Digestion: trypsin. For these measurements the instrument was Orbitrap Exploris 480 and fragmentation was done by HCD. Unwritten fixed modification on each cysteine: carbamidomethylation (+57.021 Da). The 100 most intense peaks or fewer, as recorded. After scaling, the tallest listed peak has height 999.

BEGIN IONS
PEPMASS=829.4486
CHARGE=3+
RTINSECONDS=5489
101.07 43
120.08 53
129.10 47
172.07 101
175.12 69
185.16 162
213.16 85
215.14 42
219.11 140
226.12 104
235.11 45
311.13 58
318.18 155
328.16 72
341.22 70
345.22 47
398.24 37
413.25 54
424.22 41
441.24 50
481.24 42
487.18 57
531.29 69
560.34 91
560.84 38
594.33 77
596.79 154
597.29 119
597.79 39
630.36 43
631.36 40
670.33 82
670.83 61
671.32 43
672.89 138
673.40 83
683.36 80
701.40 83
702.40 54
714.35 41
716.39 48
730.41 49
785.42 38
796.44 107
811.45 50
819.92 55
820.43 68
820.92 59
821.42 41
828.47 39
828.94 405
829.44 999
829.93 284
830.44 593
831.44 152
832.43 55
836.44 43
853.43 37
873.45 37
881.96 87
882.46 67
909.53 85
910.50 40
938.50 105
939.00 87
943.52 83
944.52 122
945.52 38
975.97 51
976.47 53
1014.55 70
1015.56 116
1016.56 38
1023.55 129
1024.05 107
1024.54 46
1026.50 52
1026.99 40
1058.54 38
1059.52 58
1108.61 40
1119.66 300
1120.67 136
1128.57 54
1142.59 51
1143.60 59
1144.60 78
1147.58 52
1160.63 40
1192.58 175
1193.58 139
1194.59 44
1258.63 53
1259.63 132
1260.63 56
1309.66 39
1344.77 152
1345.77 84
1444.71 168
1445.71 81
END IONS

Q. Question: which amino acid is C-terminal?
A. Arginine [R].

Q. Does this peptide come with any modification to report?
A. None to report.

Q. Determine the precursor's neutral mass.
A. It is 2485.324 Da, since (m/z − 1.00728) × 3 gives that value.

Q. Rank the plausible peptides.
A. GNVGIGIISDTDPQPIIINSHLGR (confidence 99%)

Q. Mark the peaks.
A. 101.07: immonium Q; 172.07: b2; 175.12: y1; 311.13: b4-NH3; 328.16: b4; 341.22: int IIN; 345.22: y3; 413.25: a5; 424.22: b5-NH3; 441.24: b5; 481.24: b6-NH3; 560.34: y10 2+; 560.84: y10 2+ M+1; 594.33: b7-NH3; 672.89: y12 2+; 673.40: y12 2+ M+1; 683.36: y6; 730.41: y13 2+; 796.44: y7; 873.45: y16-NH3 2+; 881.96: y16 2+; 882.46: y16 2+ M+1; 909.53: y8; 938.50: y17 2+; 939.00: y17 2+ M+1; 1014.55: y19-H2O 2+; 1023.55: y19 2+; 1024.05: y19 2+ M+1; 1024.54: y19 2+ M+2; 1108.61: y21 2+; 1119.66: y10; 1120.67: y10 M+1; 1344.77: y12; 1345.77: y12 M+1
Apparently also in the isolation window: VIGQDEAIEAVADAVR (2+, m/z 828.43): 213.16: b2; 398.24: b4; 531.29: y5; 630.36: y6; 701.40: y7; 830.44: y8; 943.52: y9; 1143.60: y11; 1258.63: y12